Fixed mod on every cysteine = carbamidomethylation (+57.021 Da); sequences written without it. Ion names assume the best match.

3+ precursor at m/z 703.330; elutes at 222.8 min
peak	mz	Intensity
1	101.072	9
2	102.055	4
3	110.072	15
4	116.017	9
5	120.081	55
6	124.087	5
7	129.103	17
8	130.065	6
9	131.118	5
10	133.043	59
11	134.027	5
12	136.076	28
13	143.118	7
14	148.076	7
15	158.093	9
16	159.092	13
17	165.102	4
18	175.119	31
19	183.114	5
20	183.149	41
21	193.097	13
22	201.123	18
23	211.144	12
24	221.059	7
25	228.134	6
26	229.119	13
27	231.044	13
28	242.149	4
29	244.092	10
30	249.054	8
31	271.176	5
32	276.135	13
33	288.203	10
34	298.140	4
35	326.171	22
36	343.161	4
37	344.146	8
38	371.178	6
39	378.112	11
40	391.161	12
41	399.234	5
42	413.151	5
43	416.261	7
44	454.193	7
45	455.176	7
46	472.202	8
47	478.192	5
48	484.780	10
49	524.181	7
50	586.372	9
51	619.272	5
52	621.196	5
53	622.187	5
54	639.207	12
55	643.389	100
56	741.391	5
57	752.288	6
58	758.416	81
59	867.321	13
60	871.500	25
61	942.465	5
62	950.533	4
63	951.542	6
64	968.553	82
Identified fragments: 175.12 [y1] | 288.20 [y2] | 416.26 [y3] | 586.37 [y5] | 643.39 [y6] | 758.42 [y7] | 871.50 [y8] | 968.55 [y9] | 484.78 [y9(2+)] | 524.18 [b4] | 639.21 [b5] | 752.29 [b6] | 867.32 [b7] | 158.09 [y1-NH3] | 271.18 [y2-NH3] | 399.23 [y3-NH3] | 741.39 [y7-NH3] | 621.20 [b5-H2O] | 622.19 [b5-NH3] | 133.04 [a1] | 183.15 [int(PL-CO)] | 201.12 [int(DL-CO)] | 211.14 [int(PL)] | 228.13 [int(GGI)] | 229.12 [int(DL)] | 242.15 [int(IQ)] | 326.17 [int(PLD)] | 343.16 [int(LDGG)] | 344.15 [int(DLD)] | 371.18 [int(LCP)] | 101.07 [imm. Q] | 120.08 [imm. F]
ID: CSFQ[Deamidated]DLDLCPLDGGIQLR (secure, 99%)
Mods: deamidation on Q4 | Calculated mass: 2106.9714 Da | Bonds covered: 12 of 17 | Source protein: Interleukin-1 beta (IL1B, P01584) | Position in protein: 34-51 | Species: Homo sapiens | Stretches of unproven order: C1-Q4, L8-C9, G14-I15

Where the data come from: The sample is from Homo sapiens. Sample conditions: material: peripheral blood mononuclear cells; treatment: inflammatory stimulation; extract: cytoplasmic protein fraction; method: Q Exactive, shotgun LC-MS/MS. Enzyme: trypsin. Which fragmentation method? HCD.